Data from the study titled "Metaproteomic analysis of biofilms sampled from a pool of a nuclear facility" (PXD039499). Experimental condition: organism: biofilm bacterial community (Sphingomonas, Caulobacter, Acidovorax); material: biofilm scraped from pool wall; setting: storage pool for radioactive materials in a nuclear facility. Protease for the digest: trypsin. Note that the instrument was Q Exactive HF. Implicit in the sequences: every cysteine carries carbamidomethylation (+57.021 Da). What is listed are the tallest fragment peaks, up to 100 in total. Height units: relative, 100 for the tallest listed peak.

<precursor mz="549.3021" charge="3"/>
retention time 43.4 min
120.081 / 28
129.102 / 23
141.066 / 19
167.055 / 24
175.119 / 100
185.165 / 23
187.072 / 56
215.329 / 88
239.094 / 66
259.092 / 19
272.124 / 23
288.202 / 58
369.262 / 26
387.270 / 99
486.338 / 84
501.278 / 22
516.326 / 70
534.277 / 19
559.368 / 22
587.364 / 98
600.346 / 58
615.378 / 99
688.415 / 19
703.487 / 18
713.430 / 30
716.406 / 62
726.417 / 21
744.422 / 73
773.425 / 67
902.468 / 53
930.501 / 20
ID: RVLFAEGEEEVVLR - 0.99
Mods: none
Formula: C73H120N20O23
Precursor error: +0.6 ppm
Backbone bonds with an ion: 11 of 13
Neutral mass: 1644.884 Da
Identified fragments: {"175.119": "y1", "187.072": "int. EG", "259.092": "int. EE", "288.202": "y2", "369.262": "b3", "387.270": "y3", "486.338": "y4", "516.326": "b4", "559.368": "a5", "587.364": "b5", "615.378": "y5", "688.415": "a6", "716.406": "b6", "726.417": "y6-H2O", "744.422": "y6", "773.425": "b7", "902.468": "b8"}